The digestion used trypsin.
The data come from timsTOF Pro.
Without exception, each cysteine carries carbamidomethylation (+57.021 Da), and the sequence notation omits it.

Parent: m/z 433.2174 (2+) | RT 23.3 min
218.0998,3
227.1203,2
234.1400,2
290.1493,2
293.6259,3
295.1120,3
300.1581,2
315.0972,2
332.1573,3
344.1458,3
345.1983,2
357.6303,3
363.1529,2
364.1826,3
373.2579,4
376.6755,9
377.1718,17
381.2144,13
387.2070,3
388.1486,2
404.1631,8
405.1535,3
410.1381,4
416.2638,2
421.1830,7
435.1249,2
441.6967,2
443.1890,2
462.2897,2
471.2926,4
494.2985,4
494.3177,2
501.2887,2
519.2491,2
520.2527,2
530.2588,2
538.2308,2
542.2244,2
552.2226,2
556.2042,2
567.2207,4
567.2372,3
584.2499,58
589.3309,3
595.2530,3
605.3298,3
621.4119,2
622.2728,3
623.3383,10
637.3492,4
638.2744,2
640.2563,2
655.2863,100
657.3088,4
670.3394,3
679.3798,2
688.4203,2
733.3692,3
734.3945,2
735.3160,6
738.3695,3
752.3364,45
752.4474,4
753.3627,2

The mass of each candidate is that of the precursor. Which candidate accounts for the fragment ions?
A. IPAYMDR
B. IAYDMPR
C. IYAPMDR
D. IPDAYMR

Candidate A, IPAYMDR.

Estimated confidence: confident
Interpreted peaks: y2+ at 290.1493 | internal YM at 295.1120 | y6++ at 376.6755 | y3-NH3+ at 404.1631 | internal YMD at 410.1381 | y3+ at 421.1830 | y4-NH3+ at 567.2207 | y4+ at 584.2499 | y5+ at 655.2863 | y6-NH3+ at 735.3160 | y6+ at 752.3364